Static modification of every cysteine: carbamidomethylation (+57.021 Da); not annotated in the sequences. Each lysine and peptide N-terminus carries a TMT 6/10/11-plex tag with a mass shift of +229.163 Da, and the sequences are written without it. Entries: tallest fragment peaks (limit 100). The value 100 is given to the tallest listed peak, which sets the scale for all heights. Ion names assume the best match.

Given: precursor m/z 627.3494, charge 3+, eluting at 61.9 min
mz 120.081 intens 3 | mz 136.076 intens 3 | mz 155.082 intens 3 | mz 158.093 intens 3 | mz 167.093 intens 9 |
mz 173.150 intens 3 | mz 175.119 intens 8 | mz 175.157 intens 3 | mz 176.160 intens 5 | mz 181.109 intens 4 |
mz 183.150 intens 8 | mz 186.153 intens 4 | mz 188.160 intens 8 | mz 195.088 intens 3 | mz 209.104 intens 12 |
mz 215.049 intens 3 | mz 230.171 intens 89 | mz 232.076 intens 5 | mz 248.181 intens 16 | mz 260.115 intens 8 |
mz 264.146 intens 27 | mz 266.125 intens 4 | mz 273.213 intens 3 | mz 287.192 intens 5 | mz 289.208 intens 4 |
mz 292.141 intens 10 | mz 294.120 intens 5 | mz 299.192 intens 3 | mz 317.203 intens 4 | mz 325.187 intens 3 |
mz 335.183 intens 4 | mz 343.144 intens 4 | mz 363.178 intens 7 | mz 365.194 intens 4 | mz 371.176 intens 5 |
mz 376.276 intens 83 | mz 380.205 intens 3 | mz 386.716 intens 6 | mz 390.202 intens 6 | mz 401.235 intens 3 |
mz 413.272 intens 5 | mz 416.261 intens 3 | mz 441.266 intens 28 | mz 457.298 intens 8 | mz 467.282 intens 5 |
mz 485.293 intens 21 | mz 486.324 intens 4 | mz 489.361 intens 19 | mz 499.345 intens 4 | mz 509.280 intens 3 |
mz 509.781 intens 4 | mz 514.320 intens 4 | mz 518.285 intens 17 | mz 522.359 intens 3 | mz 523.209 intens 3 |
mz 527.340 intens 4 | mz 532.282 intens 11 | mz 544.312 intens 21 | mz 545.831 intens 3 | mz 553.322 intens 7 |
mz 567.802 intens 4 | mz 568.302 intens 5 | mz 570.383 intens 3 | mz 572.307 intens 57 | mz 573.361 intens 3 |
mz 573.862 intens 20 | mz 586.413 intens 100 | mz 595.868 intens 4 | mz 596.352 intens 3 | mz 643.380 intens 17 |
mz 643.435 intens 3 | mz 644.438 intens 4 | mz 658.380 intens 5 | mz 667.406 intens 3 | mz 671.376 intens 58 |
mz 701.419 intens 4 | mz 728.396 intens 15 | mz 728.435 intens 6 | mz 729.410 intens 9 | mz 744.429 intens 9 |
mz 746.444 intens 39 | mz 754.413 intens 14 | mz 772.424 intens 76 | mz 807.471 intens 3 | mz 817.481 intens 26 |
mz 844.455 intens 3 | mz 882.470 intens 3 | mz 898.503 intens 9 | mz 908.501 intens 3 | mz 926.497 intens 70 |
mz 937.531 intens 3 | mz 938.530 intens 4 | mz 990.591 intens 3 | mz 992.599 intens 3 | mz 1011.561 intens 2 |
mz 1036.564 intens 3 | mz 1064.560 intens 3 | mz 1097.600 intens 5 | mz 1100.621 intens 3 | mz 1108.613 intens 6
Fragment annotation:
mz,ion
376.276,y1
489.361,y2
586.413,y3
746.444,y4
817.481,y5
1011.561,y7
1108.613,y8
441.266,b2
572.307,b3
671.376,b4
772.424,b5
926.497,b7
532.282,b8^2+
567.802,b9^2+
728.435,y4-H2O
729.410,y4-NH3
754.413,b5-H2O
413.272,a2
544.312,a3
643.380,a4
744.429,a5
898.503,a7
155.082,int. PG
167.093,int. GH-CO
181.109,int. HA-CO
195.088,int. GH
209.104,int. HA
232.076,int. AC
266.125,int. GHA
292.141,int. PGH
363.178,int. PGHA
371.176,int. CPI
523.209,int. PGHAC
230.171,cleaved tag
568.302,b9^2+ M+1
Assignment: PNMVTPGHACPIK
Estimated confidence: very high, 99%
Other candidates: none close
Molecular formula: C77[13C]8H140N20[15N]2O21S2
Matched intensity: 70%
Protein: Fructose-bisphosphate aldolase C (Aldoc, P05063)
Position in protein: 231-243
Organism: Mus musculus
Observed mass: 1879.026 Da
Order taken from the database: P1-N2

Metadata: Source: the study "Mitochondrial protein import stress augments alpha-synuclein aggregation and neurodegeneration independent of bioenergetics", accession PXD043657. The sample is from Mus musculus. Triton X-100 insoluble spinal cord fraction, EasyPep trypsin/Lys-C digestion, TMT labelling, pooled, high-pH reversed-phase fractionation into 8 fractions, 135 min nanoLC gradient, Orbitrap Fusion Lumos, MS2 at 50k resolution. enzyme=trypsin. Acquisition was done on Orbitrap Fusion Lumos.